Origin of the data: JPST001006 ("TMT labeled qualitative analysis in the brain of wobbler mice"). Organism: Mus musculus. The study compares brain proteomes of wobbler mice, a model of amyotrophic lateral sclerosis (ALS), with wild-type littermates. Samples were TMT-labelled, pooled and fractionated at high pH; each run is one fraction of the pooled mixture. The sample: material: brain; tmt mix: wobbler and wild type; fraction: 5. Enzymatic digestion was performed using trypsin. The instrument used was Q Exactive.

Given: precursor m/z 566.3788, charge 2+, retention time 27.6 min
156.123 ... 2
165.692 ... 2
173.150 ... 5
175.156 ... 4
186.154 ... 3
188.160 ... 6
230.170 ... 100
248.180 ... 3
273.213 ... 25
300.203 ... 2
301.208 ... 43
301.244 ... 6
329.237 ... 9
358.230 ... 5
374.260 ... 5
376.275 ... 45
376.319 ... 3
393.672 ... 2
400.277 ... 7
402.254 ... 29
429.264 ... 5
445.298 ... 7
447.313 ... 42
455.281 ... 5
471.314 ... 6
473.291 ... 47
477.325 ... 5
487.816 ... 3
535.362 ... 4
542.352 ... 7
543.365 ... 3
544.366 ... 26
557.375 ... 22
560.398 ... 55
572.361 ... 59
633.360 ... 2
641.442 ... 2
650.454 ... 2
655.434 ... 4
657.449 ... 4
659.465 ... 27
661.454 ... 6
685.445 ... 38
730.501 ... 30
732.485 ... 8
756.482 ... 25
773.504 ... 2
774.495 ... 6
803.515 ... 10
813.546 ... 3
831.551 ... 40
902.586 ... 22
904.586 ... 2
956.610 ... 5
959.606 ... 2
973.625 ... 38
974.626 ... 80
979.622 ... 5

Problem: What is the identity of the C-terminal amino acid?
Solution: K (lysine).

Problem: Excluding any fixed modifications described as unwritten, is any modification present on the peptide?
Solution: Reportable modification: yes; a TMT 6/10/11-plex tag on the N-terminus and a TMT 6/10/11-plex tag on K7.

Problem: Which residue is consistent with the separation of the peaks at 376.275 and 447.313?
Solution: Spacing 71.038 -> alanine (A), residue mass 71.037.

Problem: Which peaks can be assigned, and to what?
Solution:
- cleaved tag, 230.170
- a1, 273.213
- b1, 301.208
- a2, 374.260
- y1, 376.275
- b2, 402.254
- a3, 445.298
- y2, 447.313
- b3-H2O, 455.281
- b3, 473.291
- y3-NH3, 543.365
- a4, 544.366
- prec-H2O++, 557.375
- y3, 560.398
- b4, 572.361
- a5, 657.449
- y4, 659.465
- b5, 685.445
- y5, 730.501
- b6, 756.482
- y6-H2O, 813.546
- y6, 831.551

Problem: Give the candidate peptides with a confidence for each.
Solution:
1) (+229.16)-ATAVLAK(+229.16) (0.99)